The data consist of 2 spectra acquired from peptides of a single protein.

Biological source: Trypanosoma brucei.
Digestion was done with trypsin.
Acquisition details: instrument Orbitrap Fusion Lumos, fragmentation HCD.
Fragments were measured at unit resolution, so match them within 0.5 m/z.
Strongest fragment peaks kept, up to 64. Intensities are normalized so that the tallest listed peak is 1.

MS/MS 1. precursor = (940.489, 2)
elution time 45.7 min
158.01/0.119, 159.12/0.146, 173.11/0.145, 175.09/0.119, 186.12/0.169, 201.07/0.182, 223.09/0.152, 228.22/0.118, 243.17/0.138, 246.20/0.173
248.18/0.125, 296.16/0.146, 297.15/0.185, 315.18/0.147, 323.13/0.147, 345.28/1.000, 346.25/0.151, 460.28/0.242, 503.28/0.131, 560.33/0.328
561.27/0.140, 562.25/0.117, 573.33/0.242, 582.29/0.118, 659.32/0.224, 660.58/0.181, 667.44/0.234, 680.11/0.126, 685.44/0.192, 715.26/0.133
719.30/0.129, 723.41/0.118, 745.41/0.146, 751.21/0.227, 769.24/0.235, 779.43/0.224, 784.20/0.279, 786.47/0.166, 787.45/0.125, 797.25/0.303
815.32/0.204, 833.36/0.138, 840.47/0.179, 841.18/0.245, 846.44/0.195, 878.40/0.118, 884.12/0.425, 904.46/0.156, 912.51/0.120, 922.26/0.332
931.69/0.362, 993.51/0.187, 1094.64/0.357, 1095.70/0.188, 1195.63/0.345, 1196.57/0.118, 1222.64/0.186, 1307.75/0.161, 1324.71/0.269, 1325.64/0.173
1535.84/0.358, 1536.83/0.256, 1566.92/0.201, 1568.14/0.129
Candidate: ISIGGKETTFTGDIDPTK (high)
Ion assignments: 248.18 is y2 | 345.28 is y3 | 460.28 is y4 | 573.33 is y5 | 745.41 is y7 | 846.44 is y8 | 993.51 is y9 | 1094.64 is y10 | 1195.63 is y11 | 1324.71 is y12 | 1566.92 is y15 | 784.20 is y15^2 | 840.47 is y16^2 | 884.12 is y17^2 | 201.07 is b2 | 685.44 is b7 | 786.47 is b8 | 1307.75 is b13 | 1535.84 is b15 | 296.16 is b3-H2O | 667.44 is b7-H2O | 173.11 is a2 | 931.69 is precursor-H2O^2 | 1095.70 is y10 13C | 1196.57 is y11 13C | 1325.64 is y12 13C | 1536.83 is b15 13C

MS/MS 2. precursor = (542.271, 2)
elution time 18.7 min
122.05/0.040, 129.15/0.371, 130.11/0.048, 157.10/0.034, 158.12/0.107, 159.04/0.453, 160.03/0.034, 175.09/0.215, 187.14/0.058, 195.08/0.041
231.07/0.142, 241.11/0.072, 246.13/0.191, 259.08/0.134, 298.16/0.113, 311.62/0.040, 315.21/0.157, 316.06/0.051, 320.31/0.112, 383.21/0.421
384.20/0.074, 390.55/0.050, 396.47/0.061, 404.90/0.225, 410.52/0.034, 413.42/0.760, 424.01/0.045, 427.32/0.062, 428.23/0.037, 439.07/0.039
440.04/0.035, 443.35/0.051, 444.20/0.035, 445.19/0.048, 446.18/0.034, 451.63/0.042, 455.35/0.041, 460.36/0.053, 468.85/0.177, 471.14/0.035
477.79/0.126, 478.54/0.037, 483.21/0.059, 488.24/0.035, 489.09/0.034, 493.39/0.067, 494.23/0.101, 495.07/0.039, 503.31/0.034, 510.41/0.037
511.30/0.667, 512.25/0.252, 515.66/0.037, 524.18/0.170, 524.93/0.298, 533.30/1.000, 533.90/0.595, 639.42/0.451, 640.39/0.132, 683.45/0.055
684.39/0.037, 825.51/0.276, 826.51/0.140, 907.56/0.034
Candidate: EEWKQHAR (high)
Ion assignments: 175.09 is y1 | 246.13 is y2 | 383.21 is y3 | 511.30 is y4 | 639.42 is y5 | 320.31 is y5^2 | 825.51 is y6 | 413.42 is y6^2 | 477.79 is y7^2 | 259.08 is b2 | 445.19 is b3 | 157.10 is y1-H2O | 158.12 is y1-NH3 | 494.23 is y4-NH3 | 468.85 is y7-H2O^2 | 241.11 is b2-H2O | 231.07 is a2 | 533.30 is precursor-H2O^2 | 159.04 is immonium W | 384.20 is y3 13C | 495.07 is y4-NH3 13C | 512.25 is y4 13C | 640.39 is y5 13C | 826.51 is y6 13C

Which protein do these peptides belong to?
Acetyl-CoA carboxylase, putative (Tb08.10K10.720, Q57YR7).